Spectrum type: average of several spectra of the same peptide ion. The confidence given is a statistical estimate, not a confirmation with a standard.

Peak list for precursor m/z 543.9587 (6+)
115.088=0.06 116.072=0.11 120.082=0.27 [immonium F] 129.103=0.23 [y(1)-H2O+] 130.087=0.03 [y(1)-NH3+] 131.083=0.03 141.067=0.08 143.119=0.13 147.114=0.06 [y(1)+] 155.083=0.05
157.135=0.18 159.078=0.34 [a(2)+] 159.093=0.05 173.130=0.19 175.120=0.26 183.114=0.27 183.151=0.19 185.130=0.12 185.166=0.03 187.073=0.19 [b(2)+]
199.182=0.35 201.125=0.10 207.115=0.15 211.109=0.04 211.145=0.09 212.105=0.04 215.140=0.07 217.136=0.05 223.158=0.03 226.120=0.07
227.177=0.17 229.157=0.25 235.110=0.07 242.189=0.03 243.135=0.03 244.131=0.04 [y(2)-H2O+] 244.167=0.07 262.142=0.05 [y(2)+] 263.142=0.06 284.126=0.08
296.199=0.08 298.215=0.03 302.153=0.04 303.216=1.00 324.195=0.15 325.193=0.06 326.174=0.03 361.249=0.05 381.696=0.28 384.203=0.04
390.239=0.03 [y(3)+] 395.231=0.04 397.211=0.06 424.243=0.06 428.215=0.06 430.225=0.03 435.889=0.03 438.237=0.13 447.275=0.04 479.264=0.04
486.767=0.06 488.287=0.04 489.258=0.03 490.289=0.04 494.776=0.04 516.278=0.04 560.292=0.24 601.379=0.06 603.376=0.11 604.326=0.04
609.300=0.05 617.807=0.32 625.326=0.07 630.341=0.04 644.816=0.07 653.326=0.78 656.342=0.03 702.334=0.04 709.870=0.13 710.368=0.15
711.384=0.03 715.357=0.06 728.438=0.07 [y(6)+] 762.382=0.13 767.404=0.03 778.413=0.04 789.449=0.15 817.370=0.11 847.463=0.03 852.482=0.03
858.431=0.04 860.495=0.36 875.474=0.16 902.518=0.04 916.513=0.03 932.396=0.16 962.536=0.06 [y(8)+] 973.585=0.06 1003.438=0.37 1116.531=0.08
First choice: DAASFAPLHN[Deamidated]PAHLIGIEEALKSFPQLKDK
Confidence: tentative

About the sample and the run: The sample was obtained from Escherichia coli. Peptides were fragmented with HCD.